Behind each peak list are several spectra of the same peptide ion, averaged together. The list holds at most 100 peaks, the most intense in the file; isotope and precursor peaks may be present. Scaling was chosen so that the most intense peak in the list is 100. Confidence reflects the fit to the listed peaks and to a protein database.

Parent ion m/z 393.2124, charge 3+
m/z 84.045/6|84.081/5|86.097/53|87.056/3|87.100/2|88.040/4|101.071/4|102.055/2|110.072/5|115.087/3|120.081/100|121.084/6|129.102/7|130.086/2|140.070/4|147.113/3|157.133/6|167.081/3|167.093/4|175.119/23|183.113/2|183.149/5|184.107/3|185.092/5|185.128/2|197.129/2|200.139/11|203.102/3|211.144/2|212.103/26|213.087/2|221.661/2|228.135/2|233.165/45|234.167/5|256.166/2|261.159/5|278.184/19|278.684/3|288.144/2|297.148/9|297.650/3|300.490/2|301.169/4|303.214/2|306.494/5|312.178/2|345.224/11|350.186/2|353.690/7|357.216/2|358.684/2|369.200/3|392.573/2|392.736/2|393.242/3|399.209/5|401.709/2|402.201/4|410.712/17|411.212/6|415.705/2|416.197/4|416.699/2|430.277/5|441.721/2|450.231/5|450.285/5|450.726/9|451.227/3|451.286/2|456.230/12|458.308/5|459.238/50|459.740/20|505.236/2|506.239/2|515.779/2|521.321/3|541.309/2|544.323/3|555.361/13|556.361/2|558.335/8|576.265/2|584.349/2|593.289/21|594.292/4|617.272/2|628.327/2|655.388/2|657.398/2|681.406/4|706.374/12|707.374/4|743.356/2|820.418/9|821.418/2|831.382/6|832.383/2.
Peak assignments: 175.119 y1 +R, 312.178 y2 +H, 399.209 y3 +S, 593.289 y4 +H[+57.0215], 297.148 y4^2+, 706.374 y5 +L, 353.690 y5^2+, 820.418 y6 +N, 410.712 y6^2+, 459.238 y7^2+ +P, 306.494 y7^3+, 515.779 y8^2+ +L, 261.159 b2 +FL, 576.265 y4-NH3, 288.144 y4-H2O^2+, 401.709 y6-H2O^2+, 402.201 y6-NH3^2+, 450.231 y7-H2O^2+, 450.726 y7-NH3^2+, 233.165 a2, 183.149 int(LP-CO), 184.107 int(PN-CO), 200.139 int(NL-CO), 211.144 int(LP), 212.103 int(PN), 228.135 int(NL), 743.356 int(PNLH[+57.0215]SH), 86.097 immonium L/I, 87.056 immonium N, 110.072 immonium H, 120.081 immonium F, 87.100 immonium L/I 13C, 121.084 immonium F 13C, 234.167 a2 13C, 297.650 y4^2+ 13C, 411.212 y6^2+ 13C, 451.227 y7-NH3^2+ 13C, 459.740 y7^2+ 13C, 594.292 y4 13C, 707.374 y5 13C, 821.418 y6 13C
Suggested sequence: FLPNLH[+57.0215]SHR
Assignment confidence: tentative, 50%
Alternative assignments: FLPNLHSH[+57.0215]R [tentative, 45%]
The peaks do not settle the modification site.
Species: Escherichia coli

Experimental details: The origin of the sample is Escherichia coli. MS2 fragmentation method: HCD.